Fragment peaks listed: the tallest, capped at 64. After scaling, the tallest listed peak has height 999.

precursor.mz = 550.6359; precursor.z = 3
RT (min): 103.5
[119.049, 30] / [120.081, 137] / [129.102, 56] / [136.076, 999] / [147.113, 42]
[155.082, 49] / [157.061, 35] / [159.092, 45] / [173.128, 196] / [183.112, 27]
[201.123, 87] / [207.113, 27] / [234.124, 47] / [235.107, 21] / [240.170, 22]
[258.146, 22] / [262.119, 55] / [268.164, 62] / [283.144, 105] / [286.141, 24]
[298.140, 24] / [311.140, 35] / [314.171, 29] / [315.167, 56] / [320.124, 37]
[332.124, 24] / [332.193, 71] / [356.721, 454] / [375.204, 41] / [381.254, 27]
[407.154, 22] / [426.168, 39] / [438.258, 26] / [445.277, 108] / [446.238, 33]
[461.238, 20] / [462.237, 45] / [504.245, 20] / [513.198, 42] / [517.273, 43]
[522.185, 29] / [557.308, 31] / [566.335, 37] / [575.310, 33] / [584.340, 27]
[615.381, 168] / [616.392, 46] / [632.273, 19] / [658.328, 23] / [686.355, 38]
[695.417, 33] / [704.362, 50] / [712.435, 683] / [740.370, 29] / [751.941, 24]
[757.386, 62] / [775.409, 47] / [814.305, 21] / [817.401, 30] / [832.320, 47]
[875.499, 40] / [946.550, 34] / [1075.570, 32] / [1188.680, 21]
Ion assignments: [(147.113, "y_1 +K"), (332.193, "y_3 +GQ"), (445.277, "y_4 +L"), (615.381, "y_6 +GI"), (712.435, "y_7 +P"), (356.721, "y_7^2"), (875.499, "y_8 +Y"), (438.258, "y_8^2"), (946.550, "y_9 +A"), (1075.570, "y_10 +E"), (1188.680, "y_11 +L"), (201.123, "b_2 +TV"), (315.167, "b_3 +N"), (462.237, "b_4 +F"), (575.310, "b_5 +L"), (704.362, "b_6 +E"), (775.409, "b_7 +A"), (129.102, "y_1-H2O"), (258.146, "y_2-NH3"), (695.417, "y_7-NH3"), (183.112, "b_2-H2O"), (298.140, "b_3-NH3"), (557.308, "b_5-H2O"), (686.355, "b_6-H2O"), (757.386, "b_7-H2O"), (173.128, "a_2"), (155.082, "int. PG"), (207.113, "int. AY-CO"), (234.124, "int. NF-CO"), (235.107, "int. AY"), (262.119, "int. NF"), (268.164, "int. PGI"), (314.171, "int. LEA"), (375.204, "int. NFL"), (461.238, "int. FLEA"), (504.245, "int. NFLE"), (120.081, "immonium F"), (136.076, "immonium Y")]
Assignment: TVNFLEAYPGILGQK (near certain, 99%)
Modifications: none | Calculated mass: 1648.8825 Da | Mass error: +2.1 ppm | Bonds covered: 11 of 14 | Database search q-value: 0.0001 | Source protein: Peroxisomal acyl-coenzyme A oxidase 3 (Acox3, Q63448) | Location: 485-499 | Species: Rattus norvegicus

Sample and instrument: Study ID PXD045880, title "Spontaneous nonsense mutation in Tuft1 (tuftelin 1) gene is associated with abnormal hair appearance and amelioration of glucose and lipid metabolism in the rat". The analysed material came from Rattus norvegicus. Sample details: strain: BXH6 recombinant inbred; material: liver; genotype: wild type. Proteolysis was carried out with trypsin. The instrument in this experiment was Orbitrap Exploris 480; ions were fragmented by HCD.